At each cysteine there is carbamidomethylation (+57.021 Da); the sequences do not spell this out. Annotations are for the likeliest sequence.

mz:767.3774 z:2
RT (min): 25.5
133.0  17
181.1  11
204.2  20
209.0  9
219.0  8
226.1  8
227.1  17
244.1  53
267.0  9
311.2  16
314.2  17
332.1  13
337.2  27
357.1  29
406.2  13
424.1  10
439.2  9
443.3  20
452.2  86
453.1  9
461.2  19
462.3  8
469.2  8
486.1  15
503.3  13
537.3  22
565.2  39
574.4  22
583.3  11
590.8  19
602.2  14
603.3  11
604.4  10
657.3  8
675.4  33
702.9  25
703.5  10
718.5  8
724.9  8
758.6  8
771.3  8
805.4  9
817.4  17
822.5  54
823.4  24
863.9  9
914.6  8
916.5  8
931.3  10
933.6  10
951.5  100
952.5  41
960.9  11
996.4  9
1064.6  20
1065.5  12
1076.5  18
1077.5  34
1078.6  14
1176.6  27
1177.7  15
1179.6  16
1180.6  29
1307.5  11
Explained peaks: [(204.2, "y2 +GK"), (332.1, "y3 +Q"), (461.2, "y4 +E"), (574.4, "y5 +I"), (675.4, "y6 +T"), (822.5, "y7 +F"), (951.5, "y8 +E"), (1064.6, "y9 +I"), (1179.6, "y10 +D"), (1307.5, "y11 +Q"), (702.9, "y12++ +P"), (227.1, "b2 +EP"), (583.3, "b5 +QDI"), (314.2, "y3-H2O"), (443.3, "y4-H2O"), (657.3, "y6-H2O"), (933.6, "y8-H2O"), (209.0, "b2-H2O"), (337.2, "b3-H2O"), (452.2, "b4-H2O"), (565.2, "b5-H2O"), (758.6, "prec-H2O++"), (462.3, "y4 iso1"), (823.4, "y7 iso1"), (952.5, "y8 iso1"), (1065.5, "y9 iso1")]
Match: EPQDIEFTIEQGK (confidence 0.99)
Mods: none
Formula: C67H104N16O25
Backbone bonds with an ion: 11 of 12
Protein's organism: Nitrosopumilus maritimus
Precursor neutral mass: 1532.740 Da
Residues whose order the peaks leave open: G12-K13

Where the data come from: In terms of species, the sample is from Nitrosopumilus maritimus SCM1. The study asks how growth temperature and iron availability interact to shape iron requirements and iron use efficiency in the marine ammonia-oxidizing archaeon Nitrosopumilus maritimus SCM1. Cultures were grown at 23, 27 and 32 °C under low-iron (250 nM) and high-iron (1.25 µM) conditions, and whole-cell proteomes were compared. The sample: strain: SCM1; material: whole cells; medium: trace metal clean medium with 1 mM ammonia. The proteins were cleaved with trypsin. Run on Orbitrap Fusion. Fragments were measured at unit resolution, so match them within 0.5 m/z.